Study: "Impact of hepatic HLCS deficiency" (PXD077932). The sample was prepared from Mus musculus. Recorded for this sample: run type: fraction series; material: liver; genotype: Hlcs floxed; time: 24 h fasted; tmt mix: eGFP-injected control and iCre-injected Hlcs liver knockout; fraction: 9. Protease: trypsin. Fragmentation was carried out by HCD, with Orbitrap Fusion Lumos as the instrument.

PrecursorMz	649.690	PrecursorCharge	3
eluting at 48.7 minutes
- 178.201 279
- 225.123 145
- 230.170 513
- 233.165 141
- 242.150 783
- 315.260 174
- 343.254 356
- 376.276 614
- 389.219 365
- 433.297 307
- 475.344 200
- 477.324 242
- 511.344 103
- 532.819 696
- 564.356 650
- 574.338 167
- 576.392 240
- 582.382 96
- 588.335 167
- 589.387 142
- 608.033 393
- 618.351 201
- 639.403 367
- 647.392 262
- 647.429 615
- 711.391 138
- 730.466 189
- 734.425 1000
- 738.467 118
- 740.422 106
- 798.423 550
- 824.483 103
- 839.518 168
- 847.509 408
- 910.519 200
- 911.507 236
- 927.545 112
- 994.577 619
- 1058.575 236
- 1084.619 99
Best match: (+229.16)-HLSLGSVQM(+15.99)C(+57.02)GVGK(+229.16) (90%)
Modified residues: a TMT 6/10/11-plex tag on the N-terminus, oxidation on M9, carbamidomethylation on C10 and a TMT 6/10/11-plex tag on K14 | Monoisotopic mass: 1946.0483 Da | Cleavages seen: 4 of 13 | Species: Mus musculus
Peak labels: 376.276 = y_1 | 433.297 = y_2 | 589.387 = y_4 | 824.483 = b_6 | 230.170 = intact tag